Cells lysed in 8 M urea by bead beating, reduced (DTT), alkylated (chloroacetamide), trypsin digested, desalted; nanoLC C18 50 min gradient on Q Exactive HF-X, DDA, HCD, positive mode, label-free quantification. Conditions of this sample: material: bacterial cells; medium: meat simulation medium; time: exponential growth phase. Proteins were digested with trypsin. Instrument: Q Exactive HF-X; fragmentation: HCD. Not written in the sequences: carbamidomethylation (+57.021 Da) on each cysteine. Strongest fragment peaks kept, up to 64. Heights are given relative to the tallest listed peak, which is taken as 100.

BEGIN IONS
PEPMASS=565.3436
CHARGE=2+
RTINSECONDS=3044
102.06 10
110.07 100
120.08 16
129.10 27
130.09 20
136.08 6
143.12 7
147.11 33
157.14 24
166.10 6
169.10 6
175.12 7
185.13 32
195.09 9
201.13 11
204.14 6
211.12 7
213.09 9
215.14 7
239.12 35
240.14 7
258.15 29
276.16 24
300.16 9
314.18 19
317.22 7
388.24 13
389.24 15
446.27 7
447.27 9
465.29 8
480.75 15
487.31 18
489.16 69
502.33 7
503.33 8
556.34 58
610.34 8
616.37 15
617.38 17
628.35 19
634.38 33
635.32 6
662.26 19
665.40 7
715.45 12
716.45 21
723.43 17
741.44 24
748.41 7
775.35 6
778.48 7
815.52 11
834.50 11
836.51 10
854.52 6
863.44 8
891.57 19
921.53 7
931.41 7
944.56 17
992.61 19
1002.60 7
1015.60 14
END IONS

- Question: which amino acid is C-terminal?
  K (lysine).

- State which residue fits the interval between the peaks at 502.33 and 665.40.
  The spacing of 163.07 matches tyrosine (Y), whose residue mass is 163.06.

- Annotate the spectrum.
  y1 147.11
y2 276.16
y3 389.24
y4 502.33
y5 665.40
y6 778.48
y7 891.57
y8 992.61
b2 239.12
b4 465.29
b5 628.35
b6 741.44
b7 854.52
y1-18 129.10
y1-17 130.09
y2-18 258.15
b4-18 447.27
b5-18 610.34
b6-18 723.43
b7-18 836.51
a2 211.12
parent-18^2+ 556.34
TL internal 215.14
LLYL internal 503.33
imm E 102.06
imm H 110.07
imm Y 136.08

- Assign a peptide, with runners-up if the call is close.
  HTLLYLIEK, 99%
Probably mixed in: M(ox)RDENLSSLFVVNR (3+, m/z 565.96): y1 175.12, y3 388.24, y4 487.31, y5 634.38, b5 662.26, b6 775.35, y7 834.50, y8 921.53